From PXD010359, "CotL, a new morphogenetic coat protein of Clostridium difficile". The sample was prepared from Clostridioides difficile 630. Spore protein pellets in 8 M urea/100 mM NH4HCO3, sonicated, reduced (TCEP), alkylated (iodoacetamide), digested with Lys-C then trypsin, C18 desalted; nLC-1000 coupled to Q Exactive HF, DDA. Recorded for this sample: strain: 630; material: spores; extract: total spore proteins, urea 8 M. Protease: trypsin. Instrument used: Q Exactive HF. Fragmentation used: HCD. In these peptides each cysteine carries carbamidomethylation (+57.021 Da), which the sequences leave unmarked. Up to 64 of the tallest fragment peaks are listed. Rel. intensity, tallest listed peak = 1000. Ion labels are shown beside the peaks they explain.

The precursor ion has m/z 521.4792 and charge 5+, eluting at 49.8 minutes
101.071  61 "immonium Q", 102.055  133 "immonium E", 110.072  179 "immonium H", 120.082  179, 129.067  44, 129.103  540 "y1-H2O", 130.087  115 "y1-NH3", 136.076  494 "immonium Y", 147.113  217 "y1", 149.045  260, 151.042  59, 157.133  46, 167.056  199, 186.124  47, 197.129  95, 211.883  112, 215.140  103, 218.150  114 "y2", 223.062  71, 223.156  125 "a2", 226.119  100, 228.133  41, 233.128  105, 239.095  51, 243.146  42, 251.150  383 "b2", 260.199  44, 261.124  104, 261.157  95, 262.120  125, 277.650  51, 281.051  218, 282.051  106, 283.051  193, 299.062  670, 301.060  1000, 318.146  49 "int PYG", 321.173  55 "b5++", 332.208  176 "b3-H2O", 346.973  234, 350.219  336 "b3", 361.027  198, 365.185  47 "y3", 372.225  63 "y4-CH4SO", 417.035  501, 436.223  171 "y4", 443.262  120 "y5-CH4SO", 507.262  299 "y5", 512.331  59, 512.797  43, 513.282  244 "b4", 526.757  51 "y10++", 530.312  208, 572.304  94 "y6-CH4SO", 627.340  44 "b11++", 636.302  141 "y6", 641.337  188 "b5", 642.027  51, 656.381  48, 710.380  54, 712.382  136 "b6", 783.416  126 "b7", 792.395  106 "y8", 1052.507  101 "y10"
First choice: HLVYQAAINKDLGKPYGVEAAM[+15.9949]AK
Probability correct: 99%
Next best: n/a
PTMs: oxidation on M22
Elemental formula: C117H187N31O34S
Calculated mass: 2602.3577 Da
Precursor mass error: +0.7 ppm
Share of listed intensity explained: 47%
Bond coverage: 15 of 23
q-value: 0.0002
Residues the ladder does not order: H1-L2, I8-D11, L12-K14, P15-Y16, G17-V18